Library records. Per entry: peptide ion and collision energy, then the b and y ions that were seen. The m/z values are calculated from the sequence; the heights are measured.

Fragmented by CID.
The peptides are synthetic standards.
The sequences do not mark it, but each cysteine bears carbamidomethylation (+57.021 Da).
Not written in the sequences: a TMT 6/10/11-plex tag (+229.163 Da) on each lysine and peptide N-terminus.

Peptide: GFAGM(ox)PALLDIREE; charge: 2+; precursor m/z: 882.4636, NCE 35
287.192|3 [b(1)]
433.204|5 [y(3)]
434.260|5 [b(2)]
505.297|8 [b(3)]
546.288|100 [y(4)]
562.319|5 [b(4)]
601.808|5 [y(10)²⁺]
630.319|11 [y(11)²⁺]
661.315|11 [y(5)]
665.837|5 [y(12)²⁺]
709.354|11 [b(5)]
739.371|5 [y(13)²⁺]
744.416|32 [b(12)²⁺]
774.399|11 [y(6)]
806.407|5 [b(6)]
808.937|100 [b(13)²⁺]
990.528|11 [b(8)]
1055.573|8 [y(9)]
1103.612|5 [b(9)]
1202.609|5 [y(10)]
1218.639|50 [b(10)]
1259.630|8 [y(11)]
1330.667|3 [y(12)]
1331.723|5 [b(11)]

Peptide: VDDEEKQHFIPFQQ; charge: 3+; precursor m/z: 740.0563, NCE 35
275.135|1 [y(2)]
444.266|1 [b(2)]
519.256|21 [y(4)]
559.292|3 [b(3)]
632.340|3 [y(5)]
651.851|4 [b(7)²⁺]
701.396|1 [y(9)²⁺]
720.380|10 [b(8)²⁺]
779.409|2 [y(6)]
793.914|18 [b(9)²⁺]
830.438|2 [y(11)²⁺]
850.456|100 [b(10)²⁺]
972.517|8 [b(12)²⁺]
1036.546|7 [b(13)²⁺]

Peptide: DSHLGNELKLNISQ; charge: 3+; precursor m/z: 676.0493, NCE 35
234.108|11 [y(2)]
285.148|6 [b(3)²⁺]
341.690|6 [b(4)²⁺]
345.197|11 [b(1)]
347.193|3 [y(3)]
370.200|9 [b(5)²⁺]
427.222|14 [b(6)²⁺]
432.229|3 [b(2)]
461.235|6 [y(4)]
491.743|34 [b(7)²⁺]
522.834|54 [y(7)²⁺]
548.285|23 [b(8)²⁺]
569.288|31 [b(3)]
574.320|11 [y(5)]
682.372|9 [b(4)]
726.914|100 [b(9)²⁺]
729.430|6 [y(11)²⁺]
739.394|6 [b(5)]
783.456|46 [b(10)²⁺]
840.478|69 [b(11)²⁺]
841.475|17 [y(13)²⁺]
853.437|3 [b(6)]
897.020|77 [b(12)²⁺]
931.577|37 [y(6)]
940.536|37 [b(13)²⁺]
982.479|3 [b(7)]
1044.661|11 [y(7)]